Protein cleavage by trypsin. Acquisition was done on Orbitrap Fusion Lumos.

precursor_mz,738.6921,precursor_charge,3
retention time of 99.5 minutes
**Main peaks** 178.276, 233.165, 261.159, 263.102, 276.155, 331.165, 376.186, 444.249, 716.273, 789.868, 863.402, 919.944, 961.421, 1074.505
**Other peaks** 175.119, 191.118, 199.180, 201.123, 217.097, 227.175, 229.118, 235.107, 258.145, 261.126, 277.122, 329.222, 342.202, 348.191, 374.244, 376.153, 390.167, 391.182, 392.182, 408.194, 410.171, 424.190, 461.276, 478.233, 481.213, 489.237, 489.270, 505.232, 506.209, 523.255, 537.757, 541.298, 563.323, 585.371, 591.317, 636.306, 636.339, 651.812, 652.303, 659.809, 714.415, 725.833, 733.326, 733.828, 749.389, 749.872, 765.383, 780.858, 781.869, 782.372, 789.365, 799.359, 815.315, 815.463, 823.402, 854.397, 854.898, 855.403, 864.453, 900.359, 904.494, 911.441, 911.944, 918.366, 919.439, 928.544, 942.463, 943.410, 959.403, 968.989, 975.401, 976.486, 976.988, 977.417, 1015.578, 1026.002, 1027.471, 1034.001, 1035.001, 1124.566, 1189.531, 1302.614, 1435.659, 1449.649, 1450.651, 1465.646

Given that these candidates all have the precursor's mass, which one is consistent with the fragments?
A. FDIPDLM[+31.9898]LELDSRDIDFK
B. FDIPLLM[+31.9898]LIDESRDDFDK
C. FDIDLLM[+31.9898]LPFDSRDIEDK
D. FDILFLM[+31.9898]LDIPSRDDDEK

Option D: FDILFLM[+31.9898]LDIPSRDDDEK. Count of matched b and y ions: 6 for A, 6 for B, 8 for C and 21 for D.

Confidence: 0.90
What each peak is:
y2 +EK	276.155
y3 +D	391.182
y4 +D	506.209
y8	961.421
y8^2	481.213
y9 +I	1074.505
y9^2	537.757
y10 +D	1189.531
y11 +L	1302.614
y11^2	651.812
y12 +M[+31.9898]	1465.646
y12^2	733.326
y13^2 +L	789.868
y14^2 +F	863.402
y15^2 +L	919.944
y16^2 +I	976.486
y17^2 +D	1034.001
b2 +FD	263.102
b3 +I	376.186
b4 +L	489.270
b5 +F	636.339
y2-H2O	258.145
y8-H2O	943.410
y13-H2O^2	780.858
y14-H2O^2	854.397
y14-NH3^2	854.898
a2	235.107
a3	348.191
a4	461.276
IL-CO internal	199.180
DI-CO internal	201.123
IL internal	227.175
DI internal	229.118
LF-CO internal	233.165
LF internal	261.159
LM[+31.9898] internal	277.122
DIL internal	342.202
ILF internal	374.244
FLM[+31.9898] internal	424.190
LM[+31.9898]LD internal	505.232
y12^2 13C	733.828
y14-NH3^2 13C	855.403
y16^2 13C	976.988